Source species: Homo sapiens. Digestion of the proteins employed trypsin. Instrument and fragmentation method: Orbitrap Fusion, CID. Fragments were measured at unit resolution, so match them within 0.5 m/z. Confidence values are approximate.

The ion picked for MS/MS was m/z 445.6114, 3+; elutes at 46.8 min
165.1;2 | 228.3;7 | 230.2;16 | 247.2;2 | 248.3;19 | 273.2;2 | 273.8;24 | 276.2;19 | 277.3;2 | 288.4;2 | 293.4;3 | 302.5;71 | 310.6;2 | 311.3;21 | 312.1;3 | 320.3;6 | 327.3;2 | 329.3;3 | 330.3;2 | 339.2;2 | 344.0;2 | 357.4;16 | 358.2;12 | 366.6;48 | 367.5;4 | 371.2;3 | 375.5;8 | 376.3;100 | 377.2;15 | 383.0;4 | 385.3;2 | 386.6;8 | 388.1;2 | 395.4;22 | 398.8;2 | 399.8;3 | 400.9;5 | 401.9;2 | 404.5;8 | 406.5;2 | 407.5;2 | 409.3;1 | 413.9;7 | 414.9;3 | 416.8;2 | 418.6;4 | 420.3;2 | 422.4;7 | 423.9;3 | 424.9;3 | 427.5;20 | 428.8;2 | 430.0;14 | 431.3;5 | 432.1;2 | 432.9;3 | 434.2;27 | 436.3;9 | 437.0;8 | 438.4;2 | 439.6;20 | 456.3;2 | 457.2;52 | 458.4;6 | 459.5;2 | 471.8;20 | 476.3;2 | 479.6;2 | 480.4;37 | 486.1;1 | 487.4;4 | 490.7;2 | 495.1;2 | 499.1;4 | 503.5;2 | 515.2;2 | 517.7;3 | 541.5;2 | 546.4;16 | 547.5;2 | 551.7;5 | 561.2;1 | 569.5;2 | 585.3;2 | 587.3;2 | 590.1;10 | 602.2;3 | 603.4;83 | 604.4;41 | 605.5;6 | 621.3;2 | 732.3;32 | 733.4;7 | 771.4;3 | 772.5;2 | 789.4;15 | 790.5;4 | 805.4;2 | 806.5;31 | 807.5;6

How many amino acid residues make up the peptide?
Its length is 7 residues.

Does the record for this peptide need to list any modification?
Yes, the peptide is modified: a TMT 6/10/11-plex tag on the N-terminus, acetylation on K6 and a TMT 6/10/11-plex tag on K7.

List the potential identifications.
#1 [TMT6plex]-VQFQGK[Acetyl]K[TMT6plex] (0.99)

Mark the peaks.
ion	m/z
y1	376.3
y2	546.4
y2++	273.8
y3	603.4
b1	329.3
b2	457.2
b4	732.3
b5	789.4
b5++	395.4
b6++	480.4
b5-H2O	771.4
b4++ or y4++	366.6
y1 isotope	377.2
b2 isotope	458.4
y2 isotope	547.5
b4 isotope	733.4
b5 isotope	790.5

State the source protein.
Lupus La protein (SSB, P05455), residues 355 to 361.

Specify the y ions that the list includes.
y1, y2 and y3.

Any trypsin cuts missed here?
No, none.